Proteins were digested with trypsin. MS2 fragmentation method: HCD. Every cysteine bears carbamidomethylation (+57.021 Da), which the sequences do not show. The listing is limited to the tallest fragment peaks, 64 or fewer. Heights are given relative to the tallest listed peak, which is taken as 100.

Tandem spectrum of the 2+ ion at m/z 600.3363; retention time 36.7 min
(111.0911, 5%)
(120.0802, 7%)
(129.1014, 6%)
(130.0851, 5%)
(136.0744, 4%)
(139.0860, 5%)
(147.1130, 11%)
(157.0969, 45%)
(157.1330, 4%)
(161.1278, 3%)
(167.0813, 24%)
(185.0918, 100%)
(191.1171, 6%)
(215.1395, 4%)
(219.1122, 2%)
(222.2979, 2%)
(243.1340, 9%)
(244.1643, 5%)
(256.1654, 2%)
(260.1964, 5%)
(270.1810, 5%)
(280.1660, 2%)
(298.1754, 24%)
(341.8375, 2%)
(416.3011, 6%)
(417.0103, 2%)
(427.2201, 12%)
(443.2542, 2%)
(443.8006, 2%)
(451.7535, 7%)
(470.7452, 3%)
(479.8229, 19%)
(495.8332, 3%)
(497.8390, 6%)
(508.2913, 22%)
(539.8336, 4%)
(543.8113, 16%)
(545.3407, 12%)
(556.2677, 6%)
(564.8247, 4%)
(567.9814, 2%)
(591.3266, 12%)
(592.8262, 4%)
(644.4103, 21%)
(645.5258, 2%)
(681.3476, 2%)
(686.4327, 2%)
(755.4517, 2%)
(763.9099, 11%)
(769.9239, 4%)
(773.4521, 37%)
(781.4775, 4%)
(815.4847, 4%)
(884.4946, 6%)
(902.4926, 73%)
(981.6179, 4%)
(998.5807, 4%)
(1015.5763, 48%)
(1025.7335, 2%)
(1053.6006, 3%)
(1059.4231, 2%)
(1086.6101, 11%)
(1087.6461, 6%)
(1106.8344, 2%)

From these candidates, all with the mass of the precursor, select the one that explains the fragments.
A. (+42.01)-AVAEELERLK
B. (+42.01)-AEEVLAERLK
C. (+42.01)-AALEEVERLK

Choice C, (+42.01)-AALEEVERLK.

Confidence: 99%
Annotation:
129.10  y1-H2O+
130.09  y1-NH3+
147.11  y1+
157.10  a2+
167.08  b2-H2O+
185.09  b2+
215.14  internal LE-CO
243.13  internal LE
260.20  y2+
270.18  a3+
280.17  b3-H2O+
298.18  b3+
416.30  y3+
427.22  b4+
451.75  y7++
470.75  b8++
508.29  y8++
543.81  y9++
545.34  y4+
556.27  b5+
591.33  precursor-H2O++
644.41  y5+
755.45  y6-H2O+
773.45  y6+
884.49  y7-H2O+
902.49  y7+
1015.58  y8+
1086.61  y9+